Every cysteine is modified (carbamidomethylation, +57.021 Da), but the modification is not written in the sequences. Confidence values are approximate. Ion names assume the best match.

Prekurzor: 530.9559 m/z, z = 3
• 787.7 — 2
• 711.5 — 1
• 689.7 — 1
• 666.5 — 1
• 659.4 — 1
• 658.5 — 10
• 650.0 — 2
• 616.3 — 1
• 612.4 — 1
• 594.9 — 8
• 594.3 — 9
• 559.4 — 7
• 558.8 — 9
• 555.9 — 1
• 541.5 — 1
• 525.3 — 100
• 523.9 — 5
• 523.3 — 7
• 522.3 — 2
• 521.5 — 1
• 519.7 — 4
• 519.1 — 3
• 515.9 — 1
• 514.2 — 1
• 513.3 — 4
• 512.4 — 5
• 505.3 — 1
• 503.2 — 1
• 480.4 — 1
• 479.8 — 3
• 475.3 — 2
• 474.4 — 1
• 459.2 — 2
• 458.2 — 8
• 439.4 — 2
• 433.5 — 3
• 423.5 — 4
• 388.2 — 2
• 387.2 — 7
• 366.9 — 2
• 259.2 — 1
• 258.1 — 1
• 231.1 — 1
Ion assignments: 387.2 -> b3-17; 388.2 -> b3-17 isotope; 423.5 -> y7^2; 439.4 -> y12^3; 479.8 -> y8^2; 523.3 -> y9^2; 525.3 -> p-18^3; 558.8 -> y10^2 or b10^2; 594.3 -> y11^2; 658.5 -> y12^2
Hits:
1. QFQAASLLTRGWGR (99%)
Elemental formula: C71H111N23O19
Monoisotopic mass: 1589.8427 Da
Precursor mass error: +2.0 ppm
Intensity explained: 66%
Cleavages seen: 5 of 13
Order not fixed by the main ion series: Q1-F2, L8-R14

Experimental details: Recorded for this sample: run type: standard; material: synthetic tryptic peptide pool. Acquisition: CID on Orbitrap Fusion ETD. The fragment scans are low resolution (about ±0.5 m/z). Material: synthetic peptides.